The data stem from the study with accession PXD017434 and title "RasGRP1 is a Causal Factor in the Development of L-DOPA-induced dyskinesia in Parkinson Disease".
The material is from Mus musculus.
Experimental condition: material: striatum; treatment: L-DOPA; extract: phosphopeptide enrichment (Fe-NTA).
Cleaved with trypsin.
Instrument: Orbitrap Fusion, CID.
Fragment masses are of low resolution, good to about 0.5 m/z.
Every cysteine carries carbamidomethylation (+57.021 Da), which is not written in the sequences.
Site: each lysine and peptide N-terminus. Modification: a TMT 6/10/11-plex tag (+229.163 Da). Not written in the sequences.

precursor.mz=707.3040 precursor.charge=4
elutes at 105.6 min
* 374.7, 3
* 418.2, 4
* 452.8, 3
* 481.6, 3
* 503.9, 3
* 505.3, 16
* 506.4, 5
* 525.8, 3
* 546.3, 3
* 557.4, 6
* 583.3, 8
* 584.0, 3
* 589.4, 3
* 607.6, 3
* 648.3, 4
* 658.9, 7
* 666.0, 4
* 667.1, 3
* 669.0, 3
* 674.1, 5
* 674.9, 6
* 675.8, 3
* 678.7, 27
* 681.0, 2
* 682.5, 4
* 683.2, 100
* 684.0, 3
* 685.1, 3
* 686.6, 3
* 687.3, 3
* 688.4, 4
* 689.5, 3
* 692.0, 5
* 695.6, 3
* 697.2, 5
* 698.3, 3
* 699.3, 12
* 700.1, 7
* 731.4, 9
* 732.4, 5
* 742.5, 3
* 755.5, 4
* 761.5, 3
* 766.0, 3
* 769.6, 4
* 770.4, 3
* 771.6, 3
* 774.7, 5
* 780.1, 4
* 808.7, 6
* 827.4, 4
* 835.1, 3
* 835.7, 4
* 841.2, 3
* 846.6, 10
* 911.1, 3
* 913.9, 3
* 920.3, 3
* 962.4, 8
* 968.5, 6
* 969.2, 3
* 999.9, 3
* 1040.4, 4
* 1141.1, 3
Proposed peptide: QFPECDS[Phospho]DEDEDFKQQDR
Match probability: 99%
PTMs: phosphorylation on S7 | Elemental formula: C109[13C]8H175N28[15N]2O47PS | Theoretical neutral mass: 2825.1893 Da | Precursor error: -0.9 ppm | Cleavages seen: 4 of 17 | Observed mass: 2825.187 Da | Order not fixed by the main ion series: Q1-F2, P3-E4, C5-K14, Q16-R18
Peak labels: 418.2 -> y3, 505.3 -> b2, 506.4 -> b2+i, 546.3 -> y4, 683.2 -> prec-H3PO4⁴⁺, 699.3 -> y14³⁺, 731.4 -> b4, 732.4 -> b4+i